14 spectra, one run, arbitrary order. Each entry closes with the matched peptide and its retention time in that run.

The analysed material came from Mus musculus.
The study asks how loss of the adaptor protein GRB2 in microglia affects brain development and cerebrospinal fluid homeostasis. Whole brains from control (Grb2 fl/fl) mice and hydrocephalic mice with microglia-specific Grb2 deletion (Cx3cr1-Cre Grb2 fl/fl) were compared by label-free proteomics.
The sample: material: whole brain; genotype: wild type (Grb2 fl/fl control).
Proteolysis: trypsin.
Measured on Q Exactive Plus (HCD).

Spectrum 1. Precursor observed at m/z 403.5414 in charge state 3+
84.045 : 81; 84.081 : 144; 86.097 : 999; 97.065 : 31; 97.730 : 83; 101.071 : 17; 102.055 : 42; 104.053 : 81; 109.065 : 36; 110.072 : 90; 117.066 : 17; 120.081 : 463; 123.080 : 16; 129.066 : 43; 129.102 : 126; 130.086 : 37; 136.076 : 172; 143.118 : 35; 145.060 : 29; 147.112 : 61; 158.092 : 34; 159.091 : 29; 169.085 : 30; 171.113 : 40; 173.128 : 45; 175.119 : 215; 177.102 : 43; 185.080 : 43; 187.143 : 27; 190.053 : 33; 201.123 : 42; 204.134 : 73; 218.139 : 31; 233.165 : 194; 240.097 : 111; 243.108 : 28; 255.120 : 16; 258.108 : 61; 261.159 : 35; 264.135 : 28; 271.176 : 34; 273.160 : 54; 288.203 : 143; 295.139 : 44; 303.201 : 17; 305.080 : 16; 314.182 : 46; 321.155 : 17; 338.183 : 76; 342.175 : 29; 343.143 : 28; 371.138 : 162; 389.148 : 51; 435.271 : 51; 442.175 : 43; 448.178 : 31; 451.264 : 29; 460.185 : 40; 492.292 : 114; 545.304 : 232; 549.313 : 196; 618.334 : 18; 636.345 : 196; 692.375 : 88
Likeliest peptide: EQMAISGGFIR
Confidence: 99%
Fragment ions:
ion	m/z
y1+	175.119
y2+	288.203
y3+	435.271
y3++	218.139
y4+	492.292
y5+	549.313
y6+	636.345
b2+	258.108
b3+	389.148
b4+	460.185
y1-NH3+	158.092
y2-NH3+	271.176
y6-H2O+	618.334
b2-H2O+	240.097
b3-H2O+	371.138
b4-H2O+	442.175
a1+	102.055
SG-CO internal	117.066
SG internal	145.060
IS-CO internal	173.128
IS internal	201.123
FI-CO internal	233.165
FI internal	261.159
imm(E-H2O)	84.045
imm(L/I)	86.097
imm(Q)	101.071
imm(M)	104.053
imm(F)	120.081
Eluted at 85.5 min

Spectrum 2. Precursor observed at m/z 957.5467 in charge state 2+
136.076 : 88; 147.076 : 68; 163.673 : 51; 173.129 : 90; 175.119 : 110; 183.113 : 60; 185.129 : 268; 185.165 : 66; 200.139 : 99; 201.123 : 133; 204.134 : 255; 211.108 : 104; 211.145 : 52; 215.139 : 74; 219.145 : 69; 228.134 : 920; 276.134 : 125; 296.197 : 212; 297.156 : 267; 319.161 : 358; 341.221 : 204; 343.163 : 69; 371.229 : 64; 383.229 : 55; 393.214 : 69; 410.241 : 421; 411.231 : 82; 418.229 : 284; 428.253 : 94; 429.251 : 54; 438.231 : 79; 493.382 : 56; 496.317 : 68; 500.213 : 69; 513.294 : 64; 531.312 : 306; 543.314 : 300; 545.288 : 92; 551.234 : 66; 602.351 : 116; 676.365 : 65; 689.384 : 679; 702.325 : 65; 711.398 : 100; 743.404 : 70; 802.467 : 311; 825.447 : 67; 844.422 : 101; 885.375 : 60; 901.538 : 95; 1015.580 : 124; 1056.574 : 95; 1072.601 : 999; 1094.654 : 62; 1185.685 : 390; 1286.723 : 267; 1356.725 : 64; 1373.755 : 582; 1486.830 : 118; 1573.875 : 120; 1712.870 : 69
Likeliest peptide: INLSLSTLGNVISALVDGK
Confidence: 99%
Fragment ions:
ion	m/z
y2+	204.134
y3+	319.161
y4+	418.229
y5+	531.312
y6+	602.351
y7+	689.384
y8+	802.467
y9+	901.538
y10+	1015.580
y11+	1072.601
y12+	1185.685
y13+	1286.723
y14+	1373.755
y15+	1486.830
y16+	1573.875
b2+	228.134
b3+	341.221
b4+	428.253
y5-H2O+	513.294
y14-NH3+	1356.725
b2-NH3+	211.108
b4-H2O+	410.241
b7-H2O+	711.398
a2+	200.139
LS-CO internal	173.129
LS-H2O internal	183.113
AL internal	185.129
LS internal	201.123
TL internal	215.139
VISA internal	371.229
Eluted at 170.8 min

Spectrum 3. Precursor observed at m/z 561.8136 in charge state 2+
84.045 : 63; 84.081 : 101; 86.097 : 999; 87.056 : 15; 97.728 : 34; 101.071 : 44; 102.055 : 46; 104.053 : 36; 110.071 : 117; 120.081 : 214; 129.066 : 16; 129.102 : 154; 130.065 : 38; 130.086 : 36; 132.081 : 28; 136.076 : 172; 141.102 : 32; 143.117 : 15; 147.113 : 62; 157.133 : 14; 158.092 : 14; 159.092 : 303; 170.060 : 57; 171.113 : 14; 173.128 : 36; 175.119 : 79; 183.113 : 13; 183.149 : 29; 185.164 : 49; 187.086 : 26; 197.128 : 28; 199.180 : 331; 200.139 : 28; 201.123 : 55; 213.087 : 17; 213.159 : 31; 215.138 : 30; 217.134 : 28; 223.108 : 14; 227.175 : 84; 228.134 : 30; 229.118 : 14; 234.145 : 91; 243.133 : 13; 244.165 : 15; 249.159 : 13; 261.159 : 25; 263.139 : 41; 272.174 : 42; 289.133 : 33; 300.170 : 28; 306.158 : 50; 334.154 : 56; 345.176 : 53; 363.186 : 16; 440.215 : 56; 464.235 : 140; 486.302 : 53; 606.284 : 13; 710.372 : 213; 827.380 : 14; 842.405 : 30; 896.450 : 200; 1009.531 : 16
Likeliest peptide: LLWFVTESK
Confidence: 99%
Fragment ions:
ion	m/z
y1+	147.113
y2+	234.145
y3+	363.186
y4+	464.235
y6+	710.372
y7+	896.450
y8+	1009.531
b2+	227.175
y1-H2O+	129.102
y1-NH3+	130.086
y3-H2O+	345.176
y7-NH3++	440.215
a2+	199.180
VT-CO internal	173.128
VT-H2O internal	183.113
VT internal	201.123
LW-CO internal	272.174
LW internal	300.170
WF-CO internal	306.158
WF internal	334.154
imm(E-H2O)	84.045
imm(K-NH3)	84.081
imm(L/I)	86.097
imm(E)	102.055
imm(F)	120.081
imm(W)	159.092
Eluted at 124.8 min

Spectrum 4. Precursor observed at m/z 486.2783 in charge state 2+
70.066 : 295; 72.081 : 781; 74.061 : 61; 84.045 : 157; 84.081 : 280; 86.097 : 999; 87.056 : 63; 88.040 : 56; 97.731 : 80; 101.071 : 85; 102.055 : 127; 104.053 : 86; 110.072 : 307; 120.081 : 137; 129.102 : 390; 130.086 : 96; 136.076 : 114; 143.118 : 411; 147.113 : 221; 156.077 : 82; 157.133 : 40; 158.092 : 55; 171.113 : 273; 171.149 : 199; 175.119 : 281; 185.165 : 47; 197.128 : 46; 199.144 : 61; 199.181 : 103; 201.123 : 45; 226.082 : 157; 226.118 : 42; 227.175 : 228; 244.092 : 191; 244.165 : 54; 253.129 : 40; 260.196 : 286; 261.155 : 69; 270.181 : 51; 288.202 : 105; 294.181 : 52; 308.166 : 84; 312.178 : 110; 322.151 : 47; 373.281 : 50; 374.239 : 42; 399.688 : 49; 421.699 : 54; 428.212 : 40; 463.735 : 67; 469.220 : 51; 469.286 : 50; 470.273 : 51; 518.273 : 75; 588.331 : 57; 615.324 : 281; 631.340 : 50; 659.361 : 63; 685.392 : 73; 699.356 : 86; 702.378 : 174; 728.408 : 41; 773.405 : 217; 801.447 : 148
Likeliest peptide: AVVAQELNK
Confidence: 99%
Fragment ions:
ion	m/z
y1+	147.113
y2+	261.155
y3+	374.239
y5+	631.340
y6+	702.378
y7+	801.447
b2+	171.113
b3+	270.181
y1-H2O+	129.102
y1-NH3+	130.086
a2+	143.118
VAQE internal	428.212
imm(V)	72.081
imm(E-H2O)	84.045
imm(K-NH3)	84.081
imm(L/I)	86.097
imm(N)	87.056
imm(Q)	101.071
imm(E)	102.055
Eluted at 34.4 min

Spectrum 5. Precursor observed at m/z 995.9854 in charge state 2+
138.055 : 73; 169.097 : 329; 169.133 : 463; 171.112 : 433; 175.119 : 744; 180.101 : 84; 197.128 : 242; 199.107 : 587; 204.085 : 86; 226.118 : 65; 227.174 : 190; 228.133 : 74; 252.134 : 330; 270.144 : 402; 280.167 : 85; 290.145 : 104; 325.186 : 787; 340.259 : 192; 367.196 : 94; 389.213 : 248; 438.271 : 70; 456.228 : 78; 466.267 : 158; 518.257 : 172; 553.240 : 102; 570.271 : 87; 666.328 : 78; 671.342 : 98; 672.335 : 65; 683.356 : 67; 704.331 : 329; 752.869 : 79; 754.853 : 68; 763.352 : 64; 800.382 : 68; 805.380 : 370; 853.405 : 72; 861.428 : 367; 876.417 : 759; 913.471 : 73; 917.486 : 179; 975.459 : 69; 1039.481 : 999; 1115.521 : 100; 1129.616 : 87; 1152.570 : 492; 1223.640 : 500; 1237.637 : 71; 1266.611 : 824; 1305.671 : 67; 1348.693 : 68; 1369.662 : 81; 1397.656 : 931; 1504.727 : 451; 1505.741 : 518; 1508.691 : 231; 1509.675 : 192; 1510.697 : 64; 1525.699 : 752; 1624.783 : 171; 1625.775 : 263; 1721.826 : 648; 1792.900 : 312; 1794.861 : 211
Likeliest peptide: TPAPVQMNLYATWEVDR
Confidence: 99%
Fragment ions:
ion	m/z
y1+	175.119
y2+	290.145
y3+	389.213
y4+	518.257
y5+	704.331
y6+	805.380
y7+	876.417
y8+	1039.481
y9+	1152.570
y10+	1266.611
y11+	1397.656
y12+	1525.699
y12++	763.352
y13+	1624.783
y14+	1721.826
y14++	861.428
b2+	199.107
b3+	270.144
b4+	367.196
b5+	466.267
y12-NH3+	1508.691
y12-NH3++	754.853
b3-H2O+	252.134
a2+	171.112
a5+	438.271
PA internal	169.097
PV-CO internal	169.133
PV internal	197.128
VQ internal	228.133
PVQ internal	325.186
PVQM internal	456.228
PVQMN internal	570.271
PVQMNL internal	683.356
y13+ M+1	1625.775
Eluted at 124.5 min

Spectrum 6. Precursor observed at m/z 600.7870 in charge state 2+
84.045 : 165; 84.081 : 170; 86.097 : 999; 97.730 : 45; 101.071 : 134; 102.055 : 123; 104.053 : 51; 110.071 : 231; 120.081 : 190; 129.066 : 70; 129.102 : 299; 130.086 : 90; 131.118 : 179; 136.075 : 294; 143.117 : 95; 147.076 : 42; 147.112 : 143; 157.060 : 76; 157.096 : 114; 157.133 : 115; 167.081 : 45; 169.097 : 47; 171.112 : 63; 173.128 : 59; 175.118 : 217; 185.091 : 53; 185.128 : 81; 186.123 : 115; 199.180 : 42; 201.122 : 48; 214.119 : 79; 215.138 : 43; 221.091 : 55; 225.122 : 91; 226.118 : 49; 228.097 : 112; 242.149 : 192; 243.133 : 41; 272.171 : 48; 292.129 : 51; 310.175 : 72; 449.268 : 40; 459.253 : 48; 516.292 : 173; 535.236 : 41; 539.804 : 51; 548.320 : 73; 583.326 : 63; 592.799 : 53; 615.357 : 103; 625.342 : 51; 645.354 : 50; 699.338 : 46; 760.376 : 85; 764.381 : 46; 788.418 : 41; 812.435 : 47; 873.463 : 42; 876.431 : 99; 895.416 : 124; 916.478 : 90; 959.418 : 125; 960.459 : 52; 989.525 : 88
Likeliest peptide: LQMELM[+15.9949]EYK
Confidence: 95%
Fragment ions:
ion	m/z
y1+	147.112
y2+	310.175
y5+	699.338
y7+	959.418
b2+	242.149
y1-H2O+	129.102
y1-NH3+	130.086
y6-CH4SO+	764.381
y7-CH4SO+	895.416
y8-H2O++	535.236
b2-NH3+	225.122
imm(E-H2O)	84.045
imm(K-NH3)	84.081
imm(L/I)	86.097
imm(Q)	101.071
imm(E)	102.055
imm(M)	104.053
imm(Y)	136.075
Eluted at 70.6 min

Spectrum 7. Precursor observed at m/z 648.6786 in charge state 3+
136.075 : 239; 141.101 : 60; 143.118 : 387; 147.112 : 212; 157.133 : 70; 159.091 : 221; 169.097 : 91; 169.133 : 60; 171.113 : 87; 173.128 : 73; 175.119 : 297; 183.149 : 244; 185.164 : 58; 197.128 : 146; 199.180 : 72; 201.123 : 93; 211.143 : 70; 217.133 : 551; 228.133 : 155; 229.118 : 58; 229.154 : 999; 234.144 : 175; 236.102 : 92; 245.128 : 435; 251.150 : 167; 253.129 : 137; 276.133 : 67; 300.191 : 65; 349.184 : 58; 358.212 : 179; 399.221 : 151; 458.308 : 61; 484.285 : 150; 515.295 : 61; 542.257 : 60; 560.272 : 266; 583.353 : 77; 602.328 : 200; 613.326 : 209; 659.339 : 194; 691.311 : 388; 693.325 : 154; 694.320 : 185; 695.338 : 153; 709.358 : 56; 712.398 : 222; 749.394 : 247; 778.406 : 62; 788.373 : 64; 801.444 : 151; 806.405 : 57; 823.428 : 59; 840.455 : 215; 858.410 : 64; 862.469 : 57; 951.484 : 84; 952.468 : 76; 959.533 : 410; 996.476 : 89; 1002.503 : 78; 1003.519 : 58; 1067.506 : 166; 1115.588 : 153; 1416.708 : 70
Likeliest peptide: AVPFISDVFQQVEHISK
Confidence: 99%
Fragment ions:
ion	m/z
y1+	147.112
y2+	234.144
y4+	484.285
y5+	613.326
y6+	712.398
y7+	840.455
y9+	1115.588
y12+	1416.708
b2+	171.113
y7-NH3+	823.428
y8-NH3+	951.484
a2+	143.118
Eluted at 155.7 min

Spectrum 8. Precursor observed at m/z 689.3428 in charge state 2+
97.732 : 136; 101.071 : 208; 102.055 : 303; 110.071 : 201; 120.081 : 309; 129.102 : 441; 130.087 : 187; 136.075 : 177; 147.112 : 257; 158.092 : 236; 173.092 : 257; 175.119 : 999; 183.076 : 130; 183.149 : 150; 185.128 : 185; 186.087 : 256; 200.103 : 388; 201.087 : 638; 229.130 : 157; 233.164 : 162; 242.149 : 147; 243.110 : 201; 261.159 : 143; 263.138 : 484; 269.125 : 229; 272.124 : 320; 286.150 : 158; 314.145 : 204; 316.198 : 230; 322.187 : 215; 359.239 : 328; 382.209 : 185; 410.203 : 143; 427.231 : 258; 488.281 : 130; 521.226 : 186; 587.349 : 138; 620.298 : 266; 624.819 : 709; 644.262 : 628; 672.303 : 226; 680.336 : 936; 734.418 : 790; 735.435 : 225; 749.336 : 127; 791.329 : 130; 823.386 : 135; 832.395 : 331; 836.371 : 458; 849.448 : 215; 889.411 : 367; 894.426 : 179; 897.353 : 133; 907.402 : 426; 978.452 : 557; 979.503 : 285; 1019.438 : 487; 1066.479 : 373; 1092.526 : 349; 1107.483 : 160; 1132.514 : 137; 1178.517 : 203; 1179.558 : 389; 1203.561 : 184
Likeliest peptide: ERNEDFVEIAR
Confidence: 99%
Fragment ions:
ion	m/z
y1+	175.119
y3+	359.239
y4+	488.281
y5+	587.349
y6+	734.418
y7+	849.448
y9+	1092.526
y10++	624.819
b2+	286.150
b5+	644.262
b6+	791.329
b8+	1019.438
b9+	1132.514
b10+	1203.561
y1-NH3+	158.092
y2-NH3+	229.130
b2-NH3+	269.125
a1+	102.055
parent-H2O++	680.336
imm(F)	120.081
Apparently also in the isolation window: AEAEAASEVWC[+57.0215]R (2+, m/z 689.81): b2+ 201.087, b3+ 272.124, y3+ 521.226, y4+ 620.298, y5+ 749.336, y6+ 836.371, y7+ 907.402, y9+ 1107.483, y10+ 1178.517
Eluted at 58.3 min

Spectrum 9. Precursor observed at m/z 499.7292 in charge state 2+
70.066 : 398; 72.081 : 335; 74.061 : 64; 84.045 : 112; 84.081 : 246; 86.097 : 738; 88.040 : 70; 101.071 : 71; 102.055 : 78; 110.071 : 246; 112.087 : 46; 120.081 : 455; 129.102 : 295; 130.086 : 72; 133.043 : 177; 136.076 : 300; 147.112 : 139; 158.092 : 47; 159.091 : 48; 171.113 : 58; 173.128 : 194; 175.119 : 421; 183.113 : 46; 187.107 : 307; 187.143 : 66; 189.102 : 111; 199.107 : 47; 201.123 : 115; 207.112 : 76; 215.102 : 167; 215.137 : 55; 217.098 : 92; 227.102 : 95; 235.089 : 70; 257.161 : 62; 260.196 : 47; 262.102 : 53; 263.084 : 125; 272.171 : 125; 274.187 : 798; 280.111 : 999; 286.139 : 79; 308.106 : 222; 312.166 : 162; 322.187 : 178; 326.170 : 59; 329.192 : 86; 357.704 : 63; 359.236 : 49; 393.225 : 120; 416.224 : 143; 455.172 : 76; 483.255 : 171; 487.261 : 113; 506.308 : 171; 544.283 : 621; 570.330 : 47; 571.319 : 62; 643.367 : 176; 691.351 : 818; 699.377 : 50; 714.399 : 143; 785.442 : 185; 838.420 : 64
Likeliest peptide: C[+57.0215]FFGASPGR
Confidence: 99%
Fragment ions:
ion	m/z
y1+	175.119
y3+	329.192
y4+	416.224
y5+	487.261
y6+	544.283
y7+	691.351
y8+	838.420
b2+	308.106
b3+	455.172
y1-NH3+	158.092
y3-NH3+	312.166
a1+	133.043
a2+	280.111
imm(P)	70.066
imm(R-NH3)	112.087
imm(F)	120.081
Eluted at 58.9 min

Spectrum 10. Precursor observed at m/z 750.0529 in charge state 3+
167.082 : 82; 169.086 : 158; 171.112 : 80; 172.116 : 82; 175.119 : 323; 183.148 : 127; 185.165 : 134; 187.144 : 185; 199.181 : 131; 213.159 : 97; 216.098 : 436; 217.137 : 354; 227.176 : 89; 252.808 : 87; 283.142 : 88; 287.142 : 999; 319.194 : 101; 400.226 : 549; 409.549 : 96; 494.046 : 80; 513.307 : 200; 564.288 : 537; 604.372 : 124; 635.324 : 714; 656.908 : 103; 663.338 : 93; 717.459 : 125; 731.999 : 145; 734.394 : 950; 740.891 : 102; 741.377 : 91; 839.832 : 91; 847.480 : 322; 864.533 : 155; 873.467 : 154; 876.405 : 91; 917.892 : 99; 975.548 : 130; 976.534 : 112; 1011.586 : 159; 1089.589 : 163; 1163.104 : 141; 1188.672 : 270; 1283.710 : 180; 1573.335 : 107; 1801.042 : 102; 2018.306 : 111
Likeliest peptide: [+42.0106]-MLLLADM[+15.9949]DVVNQLVAGGQFR
Confidence: 99%
Fragment ions:
ion	m/z
y1+	175.119
y5+	564.288
y6+	635.324
y7+	734.394
y8+	847.480
y10+	1089.589
b2+	287.142
b3+	400.226
b4+	513.307
VA internal	171.112
LV-CO internal	185.165
LL-CO internal	199.181
LV internal	213.159
LL internal	227.176
Eluted at 170.7 min

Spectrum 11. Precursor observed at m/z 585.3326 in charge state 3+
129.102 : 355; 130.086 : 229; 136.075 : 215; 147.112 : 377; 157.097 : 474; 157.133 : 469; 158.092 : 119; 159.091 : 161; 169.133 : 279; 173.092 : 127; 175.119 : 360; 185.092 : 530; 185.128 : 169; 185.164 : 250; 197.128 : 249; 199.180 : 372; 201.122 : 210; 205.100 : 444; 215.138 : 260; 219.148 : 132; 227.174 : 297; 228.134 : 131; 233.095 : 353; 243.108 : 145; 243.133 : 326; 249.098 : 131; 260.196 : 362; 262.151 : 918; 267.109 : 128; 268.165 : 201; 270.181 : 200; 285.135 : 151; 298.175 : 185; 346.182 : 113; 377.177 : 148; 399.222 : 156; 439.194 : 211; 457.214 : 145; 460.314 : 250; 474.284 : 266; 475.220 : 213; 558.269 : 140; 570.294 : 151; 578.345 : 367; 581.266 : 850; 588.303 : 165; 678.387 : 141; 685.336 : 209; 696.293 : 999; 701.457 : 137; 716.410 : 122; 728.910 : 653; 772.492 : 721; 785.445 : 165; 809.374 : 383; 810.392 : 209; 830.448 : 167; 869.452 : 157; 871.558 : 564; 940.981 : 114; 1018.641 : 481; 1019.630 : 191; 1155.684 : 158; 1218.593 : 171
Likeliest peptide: [+42.0106]-AALTAEHFVALQSLLK
Confidence: 99%
Fragment ions:
ion	m/z
y1+	147.112
y2+	260.196
y4+	460.314
y6+	701.457
y7+	772.492
y8+	871.558
y10+	1155.684
y10++	578.345
y12++	678.387
y13++	728.910
y14++	785.445
b2+	185.092
b3+	298.175
b4+	399.222
y1-H2O+	129.102
y1-NH3+	130.086
a2+	157.097
a3+	270.181
TAEH internal	439.194
Eluted at 157.0 min

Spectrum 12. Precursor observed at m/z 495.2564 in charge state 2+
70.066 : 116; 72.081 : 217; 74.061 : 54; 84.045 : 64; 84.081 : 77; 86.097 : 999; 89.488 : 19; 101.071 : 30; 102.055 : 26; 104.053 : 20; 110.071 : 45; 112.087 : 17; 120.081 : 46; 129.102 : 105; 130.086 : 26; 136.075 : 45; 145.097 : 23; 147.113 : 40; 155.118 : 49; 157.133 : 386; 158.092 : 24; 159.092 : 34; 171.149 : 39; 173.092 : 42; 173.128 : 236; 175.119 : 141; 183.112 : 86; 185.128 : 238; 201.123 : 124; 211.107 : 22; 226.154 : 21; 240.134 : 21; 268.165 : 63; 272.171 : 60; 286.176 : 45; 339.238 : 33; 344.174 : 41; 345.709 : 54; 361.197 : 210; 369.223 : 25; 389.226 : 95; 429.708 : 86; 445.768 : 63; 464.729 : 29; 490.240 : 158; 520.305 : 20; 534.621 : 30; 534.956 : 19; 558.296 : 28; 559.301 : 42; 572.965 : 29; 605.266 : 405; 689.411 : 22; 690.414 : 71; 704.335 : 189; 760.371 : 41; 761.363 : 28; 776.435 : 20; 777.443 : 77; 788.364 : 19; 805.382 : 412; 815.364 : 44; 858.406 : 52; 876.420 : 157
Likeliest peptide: LATVDEWR
Confidence: 99%
Fragment ions:
ion	m/z
y1+	175.119
y2+	361.197
y3+	490.240
y4+	605.266
y5+	704.335
y6+	805.382
y7+	876.420
b2+	185.128
b3+	286.176
y1-NH3+	158.092
y2-NH3+	344.174
y7-H2O+	858.406
y7-H2O++	429.708
b3-H2O+	268.165
a2+	157.133
AT-CO internal	145.097
AT internal	173.092
TV-CO internal	173.128
TV-H2O internal	183.112
TV internal	201.123
imm(V)	72.081
imm(T)	74.061
imm(E-H2O)	84.045
imm(L/I)	86.097
imm(E)	102.055
imm(R-NH3)	112.087
imm(W)	159.092
Eluted at 60.6 min

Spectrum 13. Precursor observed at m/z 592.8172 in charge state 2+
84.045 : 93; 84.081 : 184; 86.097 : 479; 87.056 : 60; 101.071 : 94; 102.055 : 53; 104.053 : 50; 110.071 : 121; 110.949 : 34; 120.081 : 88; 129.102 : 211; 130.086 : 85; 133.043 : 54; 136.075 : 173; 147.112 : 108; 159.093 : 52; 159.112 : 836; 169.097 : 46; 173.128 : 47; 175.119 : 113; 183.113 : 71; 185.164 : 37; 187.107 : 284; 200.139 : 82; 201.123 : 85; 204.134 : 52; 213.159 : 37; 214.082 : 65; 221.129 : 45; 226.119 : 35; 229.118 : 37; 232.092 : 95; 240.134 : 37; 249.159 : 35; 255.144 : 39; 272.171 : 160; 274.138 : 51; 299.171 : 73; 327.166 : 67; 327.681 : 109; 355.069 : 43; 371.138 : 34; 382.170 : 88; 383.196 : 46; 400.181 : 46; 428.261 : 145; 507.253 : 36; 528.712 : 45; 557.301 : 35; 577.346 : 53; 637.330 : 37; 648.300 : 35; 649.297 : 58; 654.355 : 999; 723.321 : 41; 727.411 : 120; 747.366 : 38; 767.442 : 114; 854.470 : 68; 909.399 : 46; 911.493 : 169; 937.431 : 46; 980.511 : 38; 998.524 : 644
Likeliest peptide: SVSGSLPEGVPR
Confidence: 99%
Fragment ions:
ion	m/z
y1+	175.119
y2+	272.171
y4+	428.261
y5+	557.301
y6+	654.355
y6++	327.681
y7+	767.442
y8+	854.470
y9+	911.493
y10+	998.524
b2+	187.107
b3+	274.138
y2-NH3+	255.144
y6-NH3+	637.330
y10-H2O+	980.511
b2-H2O+	169.097
b5-H2O+	400.181
a2+	159.112
SL-CO internal	173.128
SL-H2O internal	183.113
SL internal	201.123
SGS-H2O internal	214.082
SGS internal	232.092
imm(E-H2O)	84.045
imm(L/I)	86.097
imm(E)	102.055
Eluted at 57.9 min

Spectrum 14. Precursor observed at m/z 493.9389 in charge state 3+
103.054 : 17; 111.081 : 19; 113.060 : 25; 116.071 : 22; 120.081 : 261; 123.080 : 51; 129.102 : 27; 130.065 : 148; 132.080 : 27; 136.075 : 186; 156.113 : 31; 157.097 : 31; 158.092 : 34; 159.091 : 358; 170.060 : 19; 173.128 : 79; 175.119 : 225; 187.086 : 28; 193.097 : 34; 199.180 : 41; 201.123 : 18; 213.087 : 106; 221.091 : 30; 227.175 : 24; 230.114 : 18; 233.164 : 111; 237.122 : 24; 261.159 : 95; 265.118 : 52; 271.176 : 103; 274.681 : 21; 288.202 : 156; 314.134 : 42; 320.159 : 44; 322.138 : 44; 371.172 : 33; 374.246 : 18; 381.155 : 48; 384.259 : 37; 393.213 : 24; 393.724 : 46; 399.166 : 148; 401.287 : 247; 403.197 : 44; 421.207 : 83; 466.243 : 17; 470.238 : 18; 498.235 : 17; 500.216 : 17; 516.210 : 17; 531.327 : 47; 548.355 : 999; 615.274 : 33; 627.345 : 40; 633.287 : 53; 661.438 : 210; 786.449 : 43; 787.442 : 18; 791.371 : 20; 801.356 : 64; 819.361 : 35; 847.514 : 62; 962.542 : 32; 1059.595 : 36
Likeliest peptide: VGYTPDWIFLLR
Confidence: 99%
Fragment ions:
ion	m/z
y1+	175.119
y2+	288.202
y3+	401.287
y4+	548.355
y4++	274.681
y5+	661.438
y6+	847.514
y7+	962.542
y8+	1059.595
b2+	157.097
b3+	320.159
b4+	421.207
b6+	633.287
b7+	819.361
y1-NH3+	158.092
y2-NH3+	271.176
y3-NH3+	384.259
y4-NH3+	531.327
b4-H2O+	403.197
b6-H2O+	615.274
b7-H2O+	801.356
a2+	129.102
a4+	393.213
a7+	791.371
GY-CO internal	193.097
LL-CO internal	199.180
PD internal	213.087
GY internal	221.091
LL internal	227.175
IF-CO internal	233.164
YT-CO internal	237.122
IF internal	261.159
YT internal	265.118
TPD internal	314.134
GYT internal	322.138
PDW internal	399.166
TPDW internal	500.216
imm(F)	120.081
imm(Y)	136.075
imm(W)	159.091
Eluted at 158.3 min